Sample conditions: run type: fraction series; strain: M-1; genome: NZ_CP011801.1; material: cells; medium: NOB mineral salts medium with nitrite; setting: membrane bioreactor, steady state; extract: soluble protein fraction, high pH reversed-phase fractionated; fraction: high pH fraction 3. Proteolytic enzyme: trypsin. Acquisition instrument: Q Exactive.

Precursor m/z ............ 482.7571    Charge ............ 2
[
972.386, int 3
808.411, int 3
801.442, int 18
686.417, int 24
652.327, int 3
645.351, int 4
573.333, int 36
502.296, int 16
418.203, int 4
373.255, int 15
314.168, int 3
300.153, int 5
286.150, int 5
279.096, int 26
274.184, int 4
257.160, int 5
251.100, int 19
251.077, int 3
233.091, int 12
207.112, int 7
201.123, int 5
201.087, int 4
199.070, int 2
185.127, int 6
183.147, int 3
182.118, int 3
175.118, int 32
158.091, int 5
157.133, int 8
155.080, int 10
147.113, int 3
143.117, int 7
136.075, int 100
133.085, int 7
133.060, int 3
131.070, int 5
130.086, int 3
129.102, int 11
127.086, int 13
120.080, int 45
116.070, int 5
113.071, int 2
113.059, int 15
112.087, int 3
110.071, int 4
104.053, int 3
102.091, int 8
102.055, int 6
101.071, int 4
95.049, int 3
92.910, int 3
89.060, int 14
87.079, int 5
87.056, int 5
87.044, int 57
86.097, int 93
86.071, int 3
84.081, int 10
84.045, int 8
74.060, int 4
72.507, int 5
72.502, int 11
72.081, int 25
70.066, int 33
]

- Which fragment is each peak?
  y1 +R (175.118), y2 +V (274.184), y3 +V (373.255), y4 +E (502.296), y5 +A (573.333), y6 +I (686.417), y7 +D (801.442), b2 +YD (279.096), y1-NH3 (158.091), y2-NH3 (257.160), a2 (251.100), internal IA-CO (157.133), internal IA (185.127), internal AE (201.087), internal DIA (300.153), internal IAE (314.168), imm. V (72.081), imm. E-H2O (84.045), imm. L/I (86.097), imm. E (102.055), imm. R-NH3 (112.087), imm. Y (136.075)

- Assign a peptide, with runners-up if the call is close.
  YDIAEVVR, very strong, 99%

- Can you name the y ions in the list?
  y1, y2, y3, y4, y5, y6 and y7.

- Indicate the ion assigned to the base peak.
  The signal at m/z 136.075 is annotated imm. Y: the immonium ion of tyrosine.

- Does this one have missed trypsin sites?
  Zero.